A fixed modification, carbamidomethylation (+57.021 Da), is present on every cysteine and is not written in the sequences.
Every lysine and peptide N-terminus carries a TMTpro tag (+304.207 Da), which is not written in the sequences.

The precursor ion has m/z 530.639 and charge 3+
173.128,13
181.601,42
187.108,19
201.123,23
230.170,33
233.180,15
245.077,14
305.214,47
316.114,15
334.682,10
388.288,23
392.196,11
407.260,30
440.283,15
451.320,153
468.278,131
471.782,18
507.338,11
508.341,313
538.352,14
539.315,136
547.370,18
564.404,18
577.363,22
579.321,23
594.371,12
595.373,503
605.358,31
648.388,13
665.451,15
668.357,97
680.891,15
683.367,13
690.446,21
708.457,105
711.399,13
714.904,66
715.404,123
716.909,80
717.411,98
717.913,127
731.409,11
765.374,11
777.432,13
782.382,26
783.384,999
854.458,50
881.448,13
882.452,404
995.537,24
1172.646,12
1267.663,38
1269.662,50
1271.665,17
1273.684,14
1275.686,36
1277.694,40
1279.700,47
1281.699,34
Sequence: YAEDVLSGK, 99%
Calculated mass: 1588.8958 Da | Intensity explained: 71% | Cleavages seen: 8 of 8 | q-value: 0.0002 | Protein match: Eukaryotic translation initiation factor 3 subunit F (Eif3f, Q9DCH4) | Protein positions: 293-301 | Observed mass: 1588.895 Da | Order not shown by the fragments: none
Peak annotations:
y1: 451.32
y2: 508.34
y3: 595.37
y4: 708.46
b1: 468.28
b2: 539.32
b3: 668.36
b4: 783.38
b5: 882.45
b6: 995.54
y3-H2O: 577.36
y4-H2O: 690.45
b4-H2O: 765.37
a1: 440.28
a5: 854.46
int. LS-CO: 173.13
int. LS: 201.12
int. ED: 245.08
int. AED: 316.11
intact tag: 305.21

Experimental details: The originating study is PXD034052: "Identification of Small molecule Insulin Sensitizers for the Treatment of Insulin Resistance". Origin (species): Mus musculus. The sample: multiplex: pooled TMTpro-16plex channels of mixed experimental conditions. Protein digestion was performed with trypsin. MS2 spectra: HCD, acquired on Orbitrap Eclipse.